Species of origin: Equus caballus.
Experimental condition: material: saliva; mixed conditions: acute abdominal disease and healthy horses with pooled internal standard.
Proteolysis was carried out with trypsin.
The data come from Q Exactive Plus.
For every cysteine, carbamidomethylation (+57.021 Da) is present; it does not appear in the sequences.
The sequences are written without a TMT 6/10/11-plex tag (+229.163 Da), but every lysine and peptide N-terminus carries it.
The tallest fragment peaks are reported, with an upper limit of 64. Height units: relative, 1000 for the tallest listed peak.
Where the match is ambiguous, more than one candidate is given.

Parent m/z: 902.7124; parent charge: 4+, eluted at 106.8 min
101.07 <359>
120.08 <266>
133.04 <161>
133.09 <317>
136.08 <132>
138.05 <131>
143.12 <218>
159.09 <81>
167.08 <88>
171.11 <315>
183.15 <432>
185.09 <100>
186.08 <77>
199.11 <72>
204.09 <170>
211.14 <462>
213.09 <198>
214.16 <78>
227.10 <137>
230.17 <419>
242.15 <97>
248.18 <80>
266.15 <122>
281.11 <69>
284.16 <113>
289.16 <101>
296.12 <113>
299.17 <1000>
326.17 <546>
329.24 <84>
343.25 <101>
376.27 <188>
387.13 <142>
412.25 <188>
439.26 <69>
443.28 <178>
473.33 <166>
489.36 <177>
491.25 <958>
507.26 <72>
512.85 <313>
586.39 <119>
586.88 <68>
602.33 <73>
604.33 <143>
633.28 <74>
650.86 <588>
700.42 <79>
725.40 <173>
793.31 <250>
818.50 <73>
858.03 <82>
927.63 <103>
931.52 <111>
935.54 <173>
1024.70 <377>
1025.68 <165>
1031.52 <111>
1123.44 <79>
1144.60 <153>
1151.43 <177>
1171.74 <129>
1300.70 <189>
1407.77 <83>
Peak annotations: 376.27 is y1 +K | 473.33 is y2 +P | 927.63 is y4 +PK | 1024.70 is y5 +P | 512.85 is y5²⁺ | 1171.74 is y6 +F | 586.39 is y6²⁺ | 858.03 is y11²⁺ | 633.28 is b4 | 793.31 is b5 +C | 1151.43 is b8 +PTC | 1300.70 is y19-NH3²⁺ | 491.25 is a2 | 1123.44 is a8 | 266.15 is int PSV-H2O | 284.16 is int PSV | 387.13 is int CPE | 120.08 is imm(F) | 133.04 is imm(C(cam)) | 230.17 is whole tag
Best match: ECGGCPTCPECLSVGPSVFIFPPKPK [0.90]
Modified residues: only the fixed ones | Formula: C152[13C]12H258N35[15N]3O44S4 | Mass error: -3.1 ppm | Explained intensity: 35% | Bonds covered: 9 of 25 | Measured neutral mass: 3606.820 Da